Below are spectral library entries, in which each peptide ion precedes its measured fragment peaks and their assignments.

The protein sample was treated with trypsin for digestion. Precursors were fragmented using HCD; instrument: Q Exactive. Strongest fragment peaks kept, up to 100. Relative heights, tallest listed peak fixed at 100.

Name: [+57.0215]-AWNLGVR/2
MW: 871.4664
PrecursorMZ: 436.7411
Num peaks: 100
62.037 3
63.104 12
70.066 16
72.082 50 immonium V
74.061 7
84.045 7
84.081 9
86.097 92 immonium L/I
87.056 1 immonium N
88.040 4
96.815 5
96.822 6
101.071 46 a1
102.055 2
104.053 2
110.071 4
112.087 2 immonium R-NH3
115.087 2
116.071 2
120.081 15
129.093 2
129.102 100
129.110 2
129.112 2 immonium R
130.065 5
130.086 2
136.076 44
143.118 14
144.080 4
147.112 6
156.077 31
157.097 31
158.091 3 y1-NH3
159.091 18 immonium W
159.112 3
170.060 2
171.113 3
173.091 2
173.129 2
175.104 2
175.119 38 y1
183.112 2
186.123 2
187.107 12
193.097 4
197.128 2
199.086 6
199.180 9
201.123 10
204.134 2
207.113 2
211.108 2
213.086 7
215.103 6
215.139 5
221.092 2
227.175 5
229.118 6
231.096 2
235.107 4
239.102 4
242.129 8
251.166 2
257.112 5
270.123 9
271.176 2
272.124 23
274.187 2 y2
276.166 5
287.150 33 a2
288.202 7
315.143 6 b2
328.187 2
331.208 16 y3
343.200 6
345.224 4
364.197 6 y6-NH3^2+
371.192 2
384.167 5
389.251 16
404.705 2
418.257 4
420.188 2
427.757 2
429.187 5 b3
444.294 14 y4
502.334 32
531.289 6
541.312 7 y5-NH3
555.270 2
558.335 65 y5
558.423 2
568.290 4
568.793 8
580.297 5
601.401 10
646.332 2
646.833 6
716.429 31
744.414 13 y6
Est. probability: 85%

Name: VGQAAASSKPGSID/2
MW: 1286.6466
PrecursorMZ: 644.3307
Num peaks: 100
95.715 6
96.814 2
96.821 8
101.071 50 immonium Q
103.608 5
111.501 2
129.102 18 a2
143.081 2 internal-AA
143.117 5
155.081 3 internal-PG
157.097 14 b2
171.113 8
172.108 6 internal-QA-CO
174.124 10
175.118 7
185.164 6
186.087 16 internal-GQ
200.102 12 internal-QA
201.123 3 internal-SI
213.160 9
214.118 3 internal-AAA
216.134 7 internal-SK
228.134 2
242.113 3 internal-PGS
242.150 9
247.128 6 y2
257.124 25 internal-GQA
257.160 9 a3
271.139 7 internal-QAA
283.141 6
285.123 5
285.155 81 b3
285.187 3
299.136 3
299.171 5
300.168 2
311.134 4
311.171 16
312.227 3
313.185 2 internal-SKP
316.197 7
317.218 8
325.150 6
325.186 4
328.160 19 internal-GQAA
328.197 8 a4
338.179 2 b4-H2O
339.166 2 b4-NH3
347.229 5
349.149 2
355.196 8 internal-PGSI
356.193 36 b4
370.209 3 internal-SKPG
382.210 21
387.233 2
399.196 7
399.235 8 a5
408.186 2
409.220 2 b5-H2O
410.201 11 b5-NH3
418.263 3
427.230 24 b5
432.245 19
445.240 6
453.245 12
470.273 2 a6
480.253 2 b6-H2O
481.242 7 b6-NH3
488.234 65 y5
496.252 3
498.265 10 b6
516.279 5
557.279 19 y12-H2O^2+
570.326 2
585.301 3 b7
592.824 2
601.300 2
616.330 16 y6
626.396 2
635.323 9 p-H2O^2+
636.313 6
657.358 2
672.339 6
703.360 24 y7
710.374 2
728.393 5
790.392 69 y8
799.416 6
843.411 8 y9-H2O
861.430 100 y9
861.598 3
870.452 8
886.471 6
914.456 2 y10-H2O
932.466 79 y10
969.511 4
985.491 2 y11-H2O
1003.504 48 y11
1041.530 5 b12
1188.577 5 y13
Est. probability: 99%

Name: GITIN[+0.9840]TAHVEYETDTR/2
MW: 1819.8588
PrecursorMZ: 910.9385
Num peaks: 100
129.102 7
136.076 4 immonium Y
143.118 11 a2
159.627 2
171.113 14 b2
175.119 12 y1
187.144 6 internal-IT-CO
215.139 3 internal-IT
227.138 3
228.134 3
240.134 3
246.127 3
254.149 22 b3-H2O
272.160 36 b3
276.141 2
276.166 100 y2
310.150 3 internal-TAH
330.166 4 internal-TIN[+0.9840]
339.239 3
357.250 3 a4
367.234 14 b4-H2O
385.245 3 b4
391.194 3 y3
403.200 3
414.235 8
446.213 3
470.225 3
474.211 5
492.233 14
524.244 2
541.263 3
561.268 2
563.294 33
575.260 10 y9^2+
583.308 4 b6-H2O
610.776 6 y10^2+
611.287 3
621.285 7 y5
636.335 2
654.344 3 b7-H2O
661.303 33 y11^2+
674.890 10
679.836 4
691.890 5
704.308 3
710.305 2 y12-NH3^2+
718.817 43 y12^2+
753.359 4
775.358 22 y13^2+
781.419 2 a8
783.879 2
784.344 14 y6
796.470 12
809.418 9 b8
812.393 7
817.377 7 y14-NH3^2+
825.883 32 y14^2+
847.911 3
857.923 7
858.425 8
863.400 4
879.450 5
879.934 4
880.480 2
889.430 4
890.433 5
893.418 9
901.932 18 p-H2O^2+
902.431 22 p-NH3^2+
903.426 52
908.487 11 b9
913.388 28 y7
931.440 2
1007.482 4
1012.456 24 y8
1037.532 6 b10
1038.520 4
1046.441 5
1120.571 3
1149.516 24 y9
1161.458 6
1162.479 4
1200.587 3 b11
1220.555 23 y10
1243.542 8
1261.573 19
1321.597 13 y11
1329.625 5 b12
1332.639 17
1358.670 5
1375.609 4
1382.766 8
1419.614 3 y12-NH3
1436.628 52 y12
1500.716 3
1501.687 2
1528.713 3
1545.708 25 b14
1549.702 7 y13
1650.767 4 y14
Est. probability: 99%

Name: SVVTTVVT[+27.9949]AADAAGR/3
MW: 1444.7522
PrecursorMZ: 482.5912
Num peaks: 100
102.055 9
103.055 4
110.072 8
114.091 5
115.087 9 internal-AA-CO
120.081 89
129.102 4
136.075 5
141.066 4
143.081 11 internal-AA
143.117 8
147.113 5
155.081 8
157.133 4
158.092 4 y1-NH3
159.077 8 internal-AD-CO
159.113 100 a2
169.097 5 b2-H2O
171.149 4
173.128 11 internal-VT-CO
175.119 15 y1
183.076 11
183.113 12 internal-VT-H2O
185.092 7
185.165 17
187.072 9 internal-AD
187.107 53 b2
187.143 7
197.128 6
200.139 4
201.123 15 internal-VT
203.139 4
211.144 4
213.159 6
215.113 4 y2-NH3
228.133 7
232.140 13 y2
235.106 8
240.134 4
241.155 3
242.149 6
254.112 5
254.149 4
258.109 6 internal-AAD
266.150 8
268.165 6 b3-H2O
282.180 7
283.139 5
284.160 20 internal-VTT-H2O
286.176 10 b3
288.202 4
294.666 12
302.169 7 internal-VTT
303.177 29 y3
327.202 4
351.201 9
360.186 5
369.141 8
369.214 8 b4-H2O
374.214 53 y4
383.227 11
385.227 11
387.222 4 b4
401.238 6 internal-VVTT
420.743 6
434.239 7
440.177 4
451.270 8
452.250 20
452.737 25
464.216 10
470.261 19 b5-H2O
484.277 4
488.272 5 b5
489.240 84 y5
533.305 4
537.300 5
547.321 10
551.319 19
555.313 5
560.278 64 y6
565.331 4
569.329 21 b6-H2O
583.342 5
587.339 7 b6
588.329 8
602.296 4
631.315 27 y7
660.400 4
707.335 4
714.351 7
742.347 40 y8-H2O
750.398 27
760.358 30 y8
769.443 6
831.449 6
849.461 5
859.426 25 y9
958.491 6 y10
1059.535 4 y11
Est. probability: 90%